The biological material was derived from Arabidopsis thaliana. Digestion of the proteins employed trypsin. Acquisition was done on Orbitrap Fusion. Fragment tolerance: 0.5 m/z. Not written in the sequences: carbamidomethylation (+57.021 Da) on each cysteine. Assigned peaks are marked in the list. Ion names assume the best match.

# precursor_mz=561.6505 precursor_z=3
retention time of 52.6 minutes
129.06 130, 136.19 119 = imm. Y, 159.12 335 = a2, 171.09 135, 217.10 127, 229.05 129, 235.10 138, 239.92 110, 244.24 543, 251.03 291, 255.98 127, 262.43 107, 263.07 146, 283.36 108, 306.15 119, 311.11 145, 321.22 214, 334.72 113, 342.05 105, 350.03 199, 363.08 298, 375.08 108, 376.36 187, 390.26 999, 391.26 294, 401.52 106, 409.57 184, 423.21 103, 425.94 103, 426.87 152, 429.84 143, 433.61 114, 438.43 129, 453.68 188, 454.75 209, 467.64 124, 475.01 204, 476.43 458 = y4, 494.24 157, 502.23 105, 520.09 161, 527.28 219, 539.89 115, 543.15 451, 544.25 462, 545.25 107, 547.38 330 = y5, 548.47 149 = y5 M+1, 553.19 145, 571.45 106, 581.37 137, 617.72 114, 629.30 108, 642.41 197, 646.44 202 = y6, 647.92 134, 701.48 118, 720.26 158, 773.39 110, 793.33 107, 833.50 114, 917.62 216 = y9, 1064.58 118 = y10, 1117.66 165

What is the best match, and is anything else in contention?
SVVYVAFGTLVALSEK
Match confidence: 0.99
Also possible: none close

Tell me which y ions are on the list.
y4, y5, y6, y9 and y10.

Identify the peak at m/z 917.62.
The peak at m/z 917.62 belongs to y9, i.e. the last 9 residues (GTLVALSEK), charge 1+.

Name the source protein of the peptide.
UDP-glycosyltransferase 74C1 (UGT74C1, Q9SKC1), residues 273 to 288 (not unique: other genes encoding it, 3).